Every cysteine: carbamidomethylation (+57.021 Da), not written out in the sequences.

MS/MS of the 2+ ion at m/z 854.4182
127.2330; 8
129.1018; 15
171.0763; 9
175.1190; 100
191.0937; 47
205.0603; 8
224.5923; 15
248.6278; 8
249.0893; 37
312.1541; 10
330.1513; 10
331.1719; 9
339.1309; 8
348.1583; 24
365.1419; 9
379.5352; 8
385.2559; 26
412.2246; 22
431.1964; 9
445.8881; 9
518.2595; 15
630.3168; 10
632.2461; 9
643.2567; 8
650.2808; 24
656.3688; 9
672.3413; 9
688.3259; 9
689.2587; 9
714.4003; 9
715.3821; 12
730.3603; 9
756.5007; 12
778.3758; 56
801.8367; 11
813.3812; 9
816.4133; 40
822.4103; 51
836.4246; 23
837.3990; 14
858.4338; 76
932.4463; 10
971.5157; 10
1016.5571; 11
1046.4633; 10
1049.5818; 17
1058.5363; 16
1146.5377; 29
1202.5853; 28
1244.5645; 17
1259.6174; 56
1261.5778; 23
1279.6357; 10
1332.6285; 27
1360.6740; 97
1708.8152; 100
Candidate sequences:
#1 M[Oxidation]TVTGGSSLPKDEVDR, confident
Elemental formula: C69H118N20O28S | Calculated mass: 1706.8145 Da | Precursor mass error: +4.3 ppm | Matched intensity: 45% | Bonds covered: 9 of 15 | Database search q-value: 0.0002 | Source protein: Chaperone protein DnaK (dnaK1, A0ABY3Z805) | Residues whose order the peaks leave open: M1-T2, G6-S7, P10-D12, E13-D15
Ion assignments:
| m/z | ion |
|---|---|
| 175.1190 | y1 |
| 1360.6740 | y13 |
| 858.4338 | y7 |
| 1259.6174 | y12 |
| 822.4103 | prec-CH4SO++ |
| 249.0893 | b2 |
| 1202.5853 | y11 |
| 348.1583 | b3 |
| 650.2808 | b7 |
| 1058.5363 | y9 |
| 518.2595 | y4 |
| 630.3168 | y12++ |
| 330.1513 | b3-H2O |
| 971.5157 | y8 |
| 431.1964 | b4-H2O |
| 730.3603 | y14++ |

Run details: The sample analysed here came from Streptomyces rimosus subsp. rimosus. The sample: material: cells. Enzyme used for proteolysis: trypsin. Acquired on Q Exactive HF. These are deconvoluted peaks, so an ion of higher charge, the precursor included, can appear at its 1+ m/z.